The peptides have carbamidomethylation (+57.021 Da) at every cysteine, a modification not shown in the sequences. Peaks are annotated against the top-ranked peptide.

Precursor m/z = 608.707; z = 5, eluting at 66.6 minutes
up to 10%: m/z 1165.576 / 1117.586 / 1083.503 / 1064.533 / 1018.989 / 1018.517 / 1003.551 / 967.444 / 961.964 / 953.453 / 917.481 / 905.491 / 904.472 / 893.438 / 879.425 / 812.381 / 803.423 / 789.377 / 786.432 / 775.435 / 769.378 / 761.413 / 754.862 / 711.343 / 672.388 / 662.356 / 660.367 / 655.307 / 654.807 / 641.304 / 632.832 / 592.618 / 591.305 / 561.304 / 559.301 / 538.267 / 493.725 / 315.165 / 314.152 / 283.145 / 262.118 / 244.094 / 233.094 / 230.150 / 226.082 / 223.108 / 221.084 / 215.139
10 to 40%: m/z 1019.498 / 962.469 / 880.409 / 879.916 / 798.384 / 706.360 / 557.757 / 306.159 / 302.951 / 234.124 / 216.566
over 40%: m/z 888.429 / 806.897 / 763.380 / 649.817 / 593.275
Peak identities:
- y13++, 806.897
- y9++, 593.275
- y10++, 649.817
- y14++, 888.429
- y12++, 763.380
- y11++, 706.360
- y13-NH3++, 798.384
- y2, 306.159
- y15++ M+1, 962.469
- y14-NH3++ M+1, 880.409
- y16++ M+1, 1019.498
- int(NF-CO), 234.124
- y14-NH3++, 879.916
- y8++, 557.757
- y7++, 493.725
- y15++, 961.964
- int(TM), 233.094
- y16++, 1018.989
- b5, 561.304
- int(TL), 215.139
- b10, 1117.586
- y10-NH3++, 641.304
- int(TK), 230.150
- y17++, 1083.503
- y4, 591.305
- y13+++, 538.267
- b11++, 632.832
- y14+++, 592.618
- int(SNL), 315.165
- y12-NH3++, 754.862
- b6, 660.367
- int(NF), 262.118
- y14-H2O++, 879.425
- y15-NH3++, 953.453
- b9, 1003.551
- int(EN), 244.094
- b3-H2O, 314.152
- int(EN-H2O), 226.082
- b10++, 559.301
Candidate peptides:
#1 VTMTKVTLENFYSNLIAQHEEREMR, probability 99%
Mods: none
Molecular formula: C131H211N37O42S2
Theoretical neutral mass: 3038.4954 Da
Explained intensity: 84%
Backbone bonds with an ion: 15 of 24
From protein: Serine/threonine-protein kinase 38 (STK38, Q15208)
Position in protein: 20-44
Taxon: Homo sapiens
Stretches of unproven order: V1-K5, T7-L8, H19-E21, R22-E23, M24-R25

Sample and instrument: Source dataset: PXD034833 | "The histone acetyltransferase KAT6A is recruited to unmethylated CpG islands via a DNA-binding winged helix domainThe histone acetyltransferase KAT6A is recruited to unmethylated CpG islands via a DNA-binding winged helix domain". organism=Homo sapiens. The sample: strain: HEK293; material: cells; extract: FLAG immunoprecipitation. The proteins were cleaved with trypsin. Instrument used: Q Exactive HF. Fragmentation used: HCD.